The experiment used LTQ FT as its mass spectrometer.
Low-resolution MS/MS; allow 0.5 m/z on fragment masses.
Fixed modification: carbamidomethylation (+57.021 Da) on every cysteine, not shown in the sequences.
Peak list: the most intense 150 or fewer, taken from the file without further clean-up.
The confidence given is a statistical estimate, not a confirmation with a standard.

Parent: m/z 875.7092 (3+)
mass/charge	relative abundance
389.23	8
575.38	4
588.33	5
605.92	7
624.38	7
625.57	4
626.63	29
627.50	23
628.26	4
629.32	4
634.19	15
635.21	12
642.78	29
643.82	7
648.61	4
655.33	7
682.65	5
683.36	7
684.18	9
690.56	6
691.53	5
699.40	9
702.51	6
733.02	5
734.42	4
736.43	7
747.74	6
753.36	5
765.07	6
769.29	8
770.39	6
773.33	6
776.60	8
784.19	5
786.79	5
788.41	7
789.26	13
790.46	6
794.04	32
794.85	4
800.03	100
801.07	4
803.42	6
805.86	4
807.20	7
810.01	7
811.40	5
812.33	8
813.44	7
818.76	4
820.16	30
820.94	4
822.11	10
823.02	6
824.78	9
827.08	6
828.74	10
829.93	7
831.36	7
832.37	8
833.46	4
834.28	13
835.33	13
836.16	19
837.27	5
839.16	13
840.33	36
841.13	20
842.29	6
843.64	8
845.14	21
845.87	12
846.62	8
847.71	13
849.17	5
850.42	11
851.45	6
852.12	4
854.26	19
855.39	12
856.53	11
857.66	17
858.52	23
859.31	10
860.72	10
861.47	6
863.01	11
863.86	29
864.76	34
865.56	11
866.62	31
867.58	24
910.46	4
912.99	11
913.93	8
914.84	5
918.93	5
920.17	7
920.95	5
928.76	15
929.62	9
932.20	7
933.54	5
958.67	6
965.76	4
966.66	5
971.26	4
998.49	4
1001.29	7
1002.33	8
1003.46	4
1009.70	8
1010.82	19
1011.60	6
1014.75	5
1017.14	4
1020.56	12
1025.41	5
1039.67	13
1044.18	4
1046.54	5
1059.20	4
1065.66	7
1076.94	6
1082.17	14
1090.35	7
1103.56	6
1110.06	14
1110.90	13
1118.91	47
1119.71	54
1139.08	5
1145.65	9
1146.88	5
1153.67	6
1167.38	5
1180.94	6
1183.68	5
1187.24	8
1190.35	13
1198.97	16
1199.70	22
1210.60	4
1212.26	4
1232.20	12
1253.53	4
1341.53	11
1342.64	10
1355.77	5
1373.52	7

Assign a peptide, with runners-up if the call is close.
1. DLCGCYSVSSVLPGCAEP[+15.9949]WNHGK[+15.9949] (0.90)
2. DLCGCYSVSSVLP[+15.9949]GCAEPWNHGK[+15.9949] (0.10)
The fragments leave the site open.

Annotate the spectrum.
389.23 b3+; 642.78 y11++; 699.40 y12++; 769.29 b6+; 800.03 y21+++; 828.74 b15++; 836.16 y15++; 863.86 b16++; 928.76 b17++ or y17++; 1010.82 y18++; 1118.91 y20++; 1198.97 y21++; 1232.20 b22++; 1341.53 b12+; 1342.64 b12+ isotope

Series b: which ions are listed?
b3, b6, b12, b15, b16 and b22.

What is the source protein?
Immunoglobulin heavy constant alpha 1 (IGHA1, P01876), residues 178 to 200.

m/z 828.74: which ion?
The signal at m/z 828.74 is annotated b15++: the first 15 residues (DLCGCYSVSSVLPGC), charge 2+.